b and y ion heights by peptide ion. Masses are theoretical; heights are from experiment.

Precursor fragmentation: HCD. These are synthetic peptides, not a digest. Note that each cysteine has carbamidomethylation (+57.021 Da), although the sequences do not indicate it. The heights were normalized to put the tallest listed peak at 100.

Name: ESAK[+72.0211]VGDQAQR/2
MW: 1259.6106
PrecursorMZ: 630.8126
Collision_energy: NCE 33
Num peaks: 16
175.119 7 y1+
217.082 3 b2+
288.119 1 b3+
303.178 5 y2+
374.215 5 y3+
487.257 3 y8++
488.235 8 b4+
502.273 19 y4+
522.775 1 y9++
587.304 1 b5+
617.300 7 y5+
674.322 100 y6+
773.390 75 y7+
973.506 14 y8+
1044.543 7 y9+
1131.575 1 y10+

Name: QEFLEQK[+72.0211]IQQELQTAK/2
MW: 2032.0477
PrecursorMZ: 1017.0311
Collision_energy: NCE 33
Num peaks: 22
147.113 32 y1+
218.150 28 y2+
258.108 100 b2+
319.198 62 y3+
405.177 98 b3+
447.256 42 y4+
518.261 23 b4+
560.340 54 y5+
647.304 14 b5+
689.383 32 y6+
775.362 10 b6+
817.441 43 y7+
945.500 88 y8+
975.478 10 b7+
1058.584 94 y9+
1088.562 7 b8+
1216.621 15 b9+
1258.700 68 y10+
1386.759 40 y11+
1515.801 48 y12+
1628.885 14 y13+
1775.954 8 y14+

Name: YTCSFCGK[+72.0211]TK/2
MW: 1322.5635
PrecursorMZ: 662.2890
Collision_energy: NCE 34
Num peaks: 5
147.113 25 y1+
248.160 38 y2+
265.118 57 b2+
448.277 26 y3+
505.298 100 y4+

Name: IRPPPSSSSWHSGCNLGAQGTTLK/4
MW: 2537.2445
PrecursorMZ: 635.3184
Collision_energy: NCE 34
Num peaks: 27
147.113 18 y1+
232.653 10 b4++
260.197 8 y2+
270.192 35 b2+
359.708 4 y7++
361.245 11 y3+
367.245 11 b3+
462.292 7 y4+
519.314 33 y5+
616.812 14 b11++
647.372 26 y6+
648.383 16 b6+
660.328 9 b12++
688.839 7 b13++
718.409 29 y7+
735.415 5 b7+
768.854 27 b14++
775.431 94 y8+
825.876 100 b15++
882.418 6 b16++
888.515 4 y9+
902.426 11 y17++
909.479 4 b9+
910.928 13 b17++
989.458 4 y19++
1095.558 13 b10+
1232.617 11 b11+

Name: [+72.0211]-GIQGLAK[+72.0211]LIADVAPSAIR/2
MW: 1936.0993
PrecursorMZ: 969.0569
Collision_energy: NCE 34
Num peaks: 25
175.119 12 y1+
243.134 14 b2+
288.203 4 y2+
359.240 2 y3+
371.193 21 b3+
428.214 100 b4+
446.272 2 y4+
541.298 54 b5+
543.325 61 y5+
612.335 45 b6+
614.362 31 y6+
713.430 32 y7+
812.451 17 b7+
828.457 24 y8+
899.495 37 y9+
925.535 5 b8+
1012.579 38 y10+
1038.619 1 b9+
1109.656 1 b10+
1125.663 29 y11+
1325.779 18 y12+
1396.816 20 y13+
1509.900 2 y14+
1566.921 6 y15+
1694.980 1 y16+

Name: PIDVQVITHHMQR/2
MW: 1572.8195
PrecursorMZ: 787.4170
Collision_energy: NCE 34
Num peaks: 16
175.119 53 y1+
211.144 14 b2+
326.171 100 b3+
425.239 17 b4+
553.298 23 b5+
571.277 22 y4+
624.835 10 y10++
652.366 13 b6+
682.349 12 y11++
708.336 23 y5+
809.384 36 y6+
922.468 58 y7+
1021.536 49 y8+
1149.595 56 y9+
1248.663 20 y10+
1363.690 22 y11+

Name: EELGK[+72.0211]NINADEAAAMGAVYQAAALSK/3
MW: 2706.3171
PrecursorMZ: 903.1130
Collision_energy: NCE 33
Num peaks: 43
147.113 11 y1+
234.145 31 y2+
259.092 18 b2+
315.161 4 b5++
347.229 22 y3+
372.177 7 b3+
372.182 7 b6++
418.266 36 y4+
426.235 2 y8++
428.724 2 b7++
429.198 2 b4+
485.746 4 b8++
489.303 29 y5+
521.264 10 b9++
560.340 35 y6+
578.778 16 b10++
605.318 3 y12++
629.314 38 b5+
643.299 47 b11++
676.356 1 y14++
678.818 49 b12++
688.399 28 y7+
714.336 25 b13++
743.357 17 b6+
749.855 14 b14++
815.375 2 b15++
843.886 3 b16++
851.462 84 y8+
856.441 39 b7+
950.531 43 y9+
970.484 18 b8+
1021.568 26 y10+
1041.521 21 b9+
1078.589 100 y11+
1156.548 23 b10+
1209.630 40 y12+
1280.667 21 y13+
1285.591 21 b11+
1351.704 8 y14+
1356.628 12 b12+
1422.741 3 y15+
1427.665 8 b13+
1498.702 8 b14+

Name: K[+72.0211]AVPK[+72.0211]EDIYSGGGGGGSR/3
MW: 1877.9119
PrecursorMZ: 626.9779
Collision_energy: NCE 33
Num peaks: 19
175.119 44 y1+
272.160 15 b2+
274.133 13 y7++
334.703 7 b5++
346.160 5 y9++
371.229 52 b3+
376.194 5 y4+
433.215 8 y5+
456.737 7 b7++
468.282 3 b4+
490.237 16 y6+
547.258 37 y7+
604.280 74 y8+
668.398 10 b5+
691.312 100 y9+
797.440 10 b6+
854.375 54 y10+
912.467 35 b7+
1025.551 14 b8+

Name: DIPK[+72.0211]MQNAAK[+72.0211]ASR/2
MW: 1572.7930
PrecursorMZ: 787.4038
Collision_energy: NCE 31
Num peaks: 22
175.119 6 y1+
229.118 5 b2+
262.151 5 y2+
326.171 1 b3+
333.188 10 y3+
459.244 1 y8++
524.764 1 y9++
526.287 1 b4+
533.304 8 y4+
604.341 11 y5+
624.822 4 y10++
673.348 100 y11++
675.378 8 y6+
729.890 1 y12++
785.386 1 b6+
789.421 12 y7+
899.429 1 b7+
917.480 25 y8+
970.466 1 b8+
1048.520 33 y9+
1248.636 6 y10+
1345.689 15 y11+